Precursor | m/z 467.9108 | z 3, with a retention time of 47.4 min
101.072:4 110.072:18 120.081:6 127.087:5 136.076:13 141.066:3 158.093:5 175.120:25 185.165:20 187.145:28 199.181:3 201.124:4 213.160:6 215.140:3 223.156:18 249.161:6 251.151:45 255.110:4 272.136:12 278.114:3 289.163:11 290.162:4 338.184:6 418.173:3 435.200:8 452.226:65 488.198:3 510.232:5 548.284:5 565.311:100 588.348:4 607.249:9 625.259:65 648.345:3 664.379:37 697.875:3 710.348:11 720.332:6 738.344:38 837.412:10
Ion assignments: 565.311 [y4] | 625.259 [b6] | 452.226 [y3] | 251.151 [b2] | 738.344 [b7] | 664.379 [y5] | 175.120 [y1] | 185.165 [int(IV-CO)] | 223.156 [a2] | 110.072 [immonium H] | 136.076 [immonium Y] | 272.136 [y2-NH3] | 710.348 [a7] | 289.163 [y2] | 837.412 [b8] | 607.249 [b6-H2O] | 435.200 [b4-H2O] | 213.160 [int(IV)] | 720.332 [b7-H2O] | 338.184 [b3] | 510.232 [b5] | 548.284 [y4-NH3] | 158.093 [y1-NH3] | 201.124 [int(LS)] | 278.114 [int(YN)]
Putative peptide: HLSDGDIVLYNR [99%]
Elemental formula: C61H96N18O20 | Theoretical neutral mass: 1400.7048 Da | Precursor error: +4.1 ppm | Matched intensity: 87% | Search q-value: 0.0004

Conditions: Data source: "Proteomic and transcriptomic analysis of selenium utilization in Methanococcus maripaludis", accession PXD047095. Taxon: Methanococcus maripaludis. Proteolysis: trypsin. Fragment spectra were generated by HCD and measured on Q Exactive.